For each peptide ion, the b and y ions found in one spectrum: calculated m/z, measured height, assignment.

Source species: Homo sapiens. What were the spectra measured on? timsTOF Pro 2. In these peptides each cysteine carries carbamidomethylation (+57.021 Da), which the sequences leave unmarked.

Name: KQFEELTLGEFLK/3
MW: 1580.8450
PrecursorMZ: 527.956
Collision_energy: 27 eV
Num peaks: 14
353.710 294 y6^2+
404.234 278 y7^2+
438.727 420 b7^2+
460.776 159 y8^2+
533.272 147 b4
536.308 290 y4
593.329 430 y5
662.314 562 b5
706.413 999 y6
775.398 27 b6
807.461 198 y7
876.446 285 b7
920.545 164 y8
1046.552 166 b9

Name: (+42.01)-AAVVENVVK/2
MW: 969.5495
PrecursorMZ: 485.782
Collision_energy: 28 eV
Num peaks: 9
284.160 147 b3
383.229 155 b4
459.293 163 y4
588.335 339 y5
626.314 149 b6
687.404 999 y6
725.383 70 b7
786.472 325 y7
857.509 224 y8

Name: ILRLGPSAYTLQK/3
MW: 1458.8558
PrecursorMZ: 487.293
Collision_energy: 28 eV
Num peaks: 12
275.171 663 y2
383.277 434 b3
388.255 819 y3
489.303 532 y4
496.361 598 b4
617.351 802 y11^2+
652.366 606 y5
673.893 999 y12^2+
723.404 917 y6
737.467 147 b7
808.504 180 b8
810.436 377 y7

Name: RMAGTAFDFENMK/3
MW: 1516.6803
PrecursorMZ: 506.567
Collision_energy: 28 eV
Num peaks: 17
278.153 248 y2
359.186 243 b3
392.171 195 y6^2+
392.196 248 y3
416.207 192 b4
465.705 243 y7^2+
499.232 291 b9^2+
517.255 305 b5
521.239 206 y4
588.292 679 b6
668.307 398 y5
735.361 222 b7
783.334 999 y6
850.388 203 b8
930.403 123 y7
1001.440 160 y8
1126.499 168 b10